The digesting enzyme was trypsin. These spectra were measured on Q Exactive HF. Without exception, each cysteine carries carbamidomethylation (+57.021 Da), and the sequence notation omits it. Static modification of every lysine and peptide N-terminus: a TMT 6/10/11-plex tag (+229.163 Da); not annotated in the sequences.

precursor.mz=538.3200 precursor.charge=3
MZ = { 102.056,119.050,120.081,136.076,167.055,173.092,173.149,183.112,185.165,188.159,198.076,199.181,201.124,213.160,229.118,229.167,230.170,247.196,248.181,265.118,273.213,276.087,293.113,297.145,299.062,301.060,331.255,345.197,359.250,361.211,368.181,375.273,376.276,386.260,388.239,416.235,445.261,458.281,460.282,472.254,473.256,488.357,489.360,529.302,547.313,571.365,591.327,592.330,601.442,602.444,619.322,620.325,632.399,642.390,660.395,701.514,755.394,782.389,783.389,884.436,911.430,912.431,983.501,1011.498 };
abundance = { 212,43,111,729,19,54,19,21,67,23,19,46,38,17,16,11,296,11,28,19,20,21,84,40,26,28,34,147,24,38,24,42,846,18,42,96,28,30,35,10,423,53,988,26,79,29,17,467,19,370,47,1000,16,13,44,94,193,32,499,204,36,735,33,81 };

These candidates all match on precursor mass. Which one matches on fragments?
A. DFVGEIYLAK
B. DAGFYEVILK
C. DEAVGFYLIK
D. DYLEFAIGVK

The answer is B.

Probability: 0.99
Peak identities: 620.325 = b4+; 489.360 = y2+; 376.276 = y1+; 912.431 = b6+; 136.076 = imm(Y); 783.389 = b5+; 592.330 = a4+; 473.256 = b3+; 602.444 = y3+; 230.170 = cleaved tag; 102.056 = imm(E); 884.436 = a6+; 755.394 = a5+; 345.197 = b1+; 120.081 = imm(F); 416.235 = b2+; 701.514 = y4+; 293.113 = int(YE); 1011.498 = b7+; 185.165 = int(VI-CO); 388.239 = a2+; 201.124 = int(EV-CO); 983.501 = a7+; 445.261 = a3+; 359.250 = y1-NH3+; 265.118 = int(YE-CO); 213.160 = int(VI); 229.118 = int(EV)